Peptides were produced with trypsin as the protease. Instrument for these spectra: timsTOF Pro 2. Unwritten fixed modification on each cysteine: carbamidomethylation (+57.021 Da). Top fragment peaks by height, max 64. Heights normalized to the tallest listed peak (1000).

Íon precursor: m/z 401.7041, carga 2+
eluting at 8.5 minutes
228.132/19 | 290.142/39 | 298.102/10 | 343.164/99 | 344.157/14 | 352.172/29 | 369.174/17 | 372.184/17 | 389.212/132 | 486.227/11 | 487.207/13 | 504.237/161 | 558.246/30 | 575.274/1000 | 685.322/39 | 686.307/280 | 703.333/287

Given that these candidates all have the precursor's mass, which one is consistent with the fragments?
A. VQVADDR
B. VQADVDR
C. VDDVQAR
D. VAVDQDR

VQADVDR (B).

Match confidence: 99%
What each peak is: 228.132: b2; 290.142: y2; 343.164: y6-H2O²⁺; 352.172: y6²⁺; 372.184: y3-NH3; 389.212: y3; 486.227: y4-H2O; 487.207: y4-NH3; 504.237: y4; 558.246: y5-NH3; 575.274: y5; 685.322: y6-H2O; 686.307: y6-NH3; 703.333: y6